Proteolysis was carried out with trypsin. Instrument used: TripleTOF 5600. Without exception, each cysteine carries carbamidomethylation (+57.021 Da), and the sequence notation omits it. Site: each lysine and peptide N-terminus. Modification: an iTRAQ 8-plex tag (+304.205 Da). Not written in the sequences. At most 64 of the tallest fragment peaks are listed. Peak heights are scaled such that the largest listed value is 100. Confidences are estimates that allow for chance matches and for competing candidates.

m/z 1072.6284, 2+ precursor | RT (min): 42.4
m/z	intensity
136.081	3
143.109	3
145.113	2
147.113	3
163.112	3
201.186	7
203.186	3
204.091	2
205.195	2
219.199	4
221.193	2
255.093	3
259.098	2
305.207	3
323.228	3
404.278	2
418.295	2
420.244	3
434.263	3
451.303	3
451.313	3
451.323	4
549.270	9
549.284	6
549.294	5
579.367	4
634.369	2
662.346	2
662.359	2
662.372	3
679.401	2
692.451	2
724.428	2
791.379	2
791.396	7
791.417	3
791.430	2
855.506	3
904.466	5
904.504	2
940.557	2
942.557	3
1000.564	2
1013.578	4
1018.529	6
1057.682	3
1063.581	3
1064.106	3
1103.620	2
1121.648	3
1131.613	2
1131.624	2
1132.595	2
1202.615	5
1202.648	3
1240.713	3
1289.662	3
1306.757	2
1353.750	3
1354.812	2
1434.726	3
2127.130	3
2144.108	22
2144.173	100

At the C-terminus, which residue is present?
Lysine (K).

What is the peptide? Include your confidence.
EDIELNLASYLQK
How sure: 99%

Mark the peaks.
434.26 (b(1)) | 451.31 (y(1)) | 549.28 (b(2)) | 579.37 (y(2)) | 634.37 (a(3)) | 662.37 (b(3)) | 692.45 (y(3)) | 791.42 (b(4)) | 904.50 (b(5)) | 942.56 (y(5)) | 1013.58 (y(6)) | 1018.53 (b(6)) | 1063.58 (precursor-H2O++) | 1064.11 (precursor-NH3++) | 1103.62 (a(7)) | 1131.62 (b(7)) | 1202.65 (b(8)) | 1240.71 (y(8)) | 1434.73 (b(10)-H2O)

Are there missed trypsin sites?
Missed cleavages: none.

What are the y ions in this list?
y1, y2, y3, y5, y6 and y8.

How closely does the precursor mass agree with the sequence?
Calculated m/z 1072.6066 implies an error of +20.3 ppm.